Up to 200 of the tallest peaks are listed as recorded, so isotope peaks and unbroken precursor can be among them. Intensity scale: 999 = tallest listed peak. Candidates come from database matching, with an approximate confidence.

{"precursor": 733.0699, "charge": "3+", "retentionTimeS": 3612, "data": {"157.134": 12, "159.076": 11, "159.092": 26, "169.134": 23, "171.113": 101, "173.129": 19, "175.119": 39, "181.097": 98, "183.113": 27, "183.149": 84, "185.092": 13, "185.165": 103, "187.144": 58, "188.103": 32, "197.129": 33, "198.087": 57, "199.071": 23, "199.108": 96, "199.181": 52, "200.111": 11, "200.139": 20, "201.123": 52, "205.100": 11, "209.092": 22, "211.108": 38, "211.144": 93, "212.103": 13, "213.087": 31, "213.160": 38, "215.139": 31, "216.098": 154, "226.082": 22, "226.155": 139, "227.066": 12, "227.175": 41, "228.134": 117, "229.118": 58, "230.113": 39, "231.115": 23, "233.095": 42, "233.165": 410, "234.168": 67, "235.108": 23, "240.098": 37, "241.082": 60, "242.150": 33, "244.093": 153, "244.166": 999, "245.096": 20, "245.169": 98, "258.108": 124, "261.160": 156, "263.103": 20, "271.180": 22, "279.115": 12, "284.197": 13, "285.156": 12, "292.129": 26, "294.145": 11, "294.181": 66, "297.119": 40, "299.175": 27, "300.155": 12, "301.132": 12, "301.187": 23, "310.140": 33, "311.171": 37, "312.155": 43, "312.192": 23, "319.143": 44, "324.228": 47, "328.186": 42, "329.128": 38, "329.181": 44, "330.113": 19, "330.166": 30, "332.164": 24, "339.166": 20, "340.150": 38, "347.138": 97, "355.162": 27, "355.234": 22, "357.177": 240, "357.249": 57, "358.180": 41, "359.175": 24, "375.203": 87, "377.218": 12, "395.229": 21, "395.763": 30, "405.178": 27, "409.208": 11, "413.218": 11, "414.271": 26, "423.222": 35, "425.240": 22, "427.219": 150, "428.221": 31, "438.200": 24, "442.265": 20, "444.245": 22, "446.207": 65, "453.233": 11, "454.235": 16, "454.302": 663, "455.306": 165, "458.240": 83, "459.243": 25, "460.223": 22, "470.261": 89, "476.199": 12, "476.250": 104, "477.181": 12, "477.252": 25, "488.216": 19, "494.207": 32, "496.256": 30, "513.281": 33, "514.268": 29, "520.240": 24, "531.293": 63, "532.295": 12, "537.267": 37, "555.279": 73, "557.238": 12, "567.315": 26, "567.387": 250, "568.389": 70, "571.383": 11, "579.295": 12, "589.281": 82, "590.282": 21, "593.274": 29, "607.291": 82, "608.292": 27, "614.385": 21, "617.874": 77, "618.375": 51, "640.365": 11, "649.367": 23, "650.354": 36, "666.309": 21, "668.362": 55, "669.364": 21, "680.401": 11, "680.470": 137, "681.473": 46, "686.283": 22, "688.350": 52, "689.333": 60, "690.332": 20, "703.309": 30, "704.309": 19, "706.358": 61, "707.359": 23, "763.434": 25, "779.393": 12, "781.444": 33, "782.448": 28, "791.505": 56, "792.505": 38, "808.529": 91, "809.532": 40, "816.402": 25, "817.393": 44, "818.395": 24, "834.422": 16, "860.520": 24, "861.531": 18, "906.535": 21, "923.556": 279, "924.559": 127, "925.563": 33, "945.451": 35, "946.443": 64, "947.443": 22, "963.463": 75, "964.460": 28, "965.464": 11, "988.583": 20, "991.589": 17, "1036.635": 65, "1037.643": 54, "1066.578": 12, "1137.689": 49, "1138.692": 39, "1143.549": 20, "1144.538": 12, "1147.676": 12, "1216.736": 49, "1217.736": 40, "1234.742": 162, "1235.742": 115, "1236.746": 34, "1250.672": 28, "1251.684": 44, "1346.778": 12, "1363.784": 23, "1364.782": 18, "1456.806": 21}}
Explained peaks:
171.113: internal-PT-CO
181.097: internal-PT-H2O
183.149: internal-LP-CO
187.144: internal-TI-CO
188.103: internal-NT-CO
197.129: internal-TI-H2O
198.087: internal-NT-H2O
199.108: internal-PT
199.181: internal-LL-CO
200.111: internal-PT M+1
200.139: internal-IN-CO
201.123: internal-ID-CO
205.100: internal-TM-CO
211.144: internal-LP
215.139: internal-TI
216.098: internal-NT
226.155: y2-H2O
227.175: internal-LL
228.134: internal-IN
229.118: internal-ID
230.113: internal-QE-CO
231.115: internal-MV
233.095: internal-TM
233.165: a2
234.168: a2 M+1
240.098: internal-QE-H2O
242.150: internal-QL
244.093: internal-DQ
244.166: y2
245.096: internal-DQ M+1
245.169: y2 M+1
258.108: internal-QE
261.160: b2
284.197: y5++
294.181: internal-PTI-H2O
311.171: internal-INT-H2O
312.155: internal-TID-H2O
312.192: internal-PTI
324.228: internal-LLP
329.128: internal-NTM-H2O
329.181: internal-INT
330.166: internal-TID
332.164: internal-TMV
339.166: internal-VQE-H2O
347.138: internal-NTM
355.162: internal-QEP
355.234: internal-QLL
357.177: internal-VQE
357.249: y3
358.180: internal-VQE M+1
359.175: internal-MVQ
375.203: b3
427.219: internal-PTID
428.221: internal-PTID M+1
446.207: internal-NTMV
454.302: y4
455.306: y4 M+1
458.240: b4-H2O
459.243: b4-H2O M+1
460.223: internal-INTM
470.261: internal-IDQL
476.250: b4
477.252: b4 M+1
488.216: internal-MVQE
555.279: internal-PTIDQ
567.387: y5
568.389: y5 M+1
579.295: a5
589.281: b5-H2O
590.282: b5-H2O M+1
607.291: b5
608.292: b5 M+1
617.874: y11++
618.375: y11++ M+1
668.362: internal-PTIDQL
669.364: internal-PTIDQL M+1
680.470: y6
681.473: y6 M+1
688.350: b6-H2O
689.333: b6-NH3
690.332: b6-NH3 M+1
706.358: b6
707.359: b6 M+1
791.505: y7-NH3
792.505: y7-NH3 M+1
808.529: y7
809.532: y7 M+1
816.402: b7-H2O
817.393: b7-NH3
818.395: b7-NH3 M+1
834.422: b7
906.535: y8-NH3
923.556: y8
924.559: y8 M+1
925.563: y8 M+2
945.451: b8-H2O
946.443: b8-NH3
947.443: b8-NH3 M+1
963.463: b8
964.460: b8 M+1
965.464: b8 M+2
1036.635: y9
1037.643: y9 M+1
1137.689: y10
1138.692: y10 M+1
1143.549: b10-H2O
1144.538: b10-NH3
1216.736: y11-H2O
1217.736: y11-H2O M+1
1234.742: y11
1235.742: y11 M+1
1236.746: y11 M+2
1363.784: y12
1364.782: y12 M+1
Top candidate: FINTMVQEPTIDQLLPLPK (0.99)
Mods: none; Theoretical neutral mass: 2196.1864 Da; Mass error: +0.7 ppm; Explained intensity: 81%; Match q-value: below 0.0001; Protein match: ATP synthase gamma chain (atpG, B6EHG5); Residues: 175-193

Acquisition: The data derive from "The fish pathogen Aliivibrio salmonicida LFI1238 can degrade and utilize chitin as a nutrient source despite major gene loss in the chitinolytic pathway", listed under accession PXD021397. In terms of species, the sample is from Aliivibrio salmonicida LFI1238. The sample: strain: LFI1238; medium: minimal medium with 1% beta-chitin as sole carbon source; time: mid-exponential phase. Proteins were cut into peptides with trypsin. Run on Q Exactive, fragmented with HCD.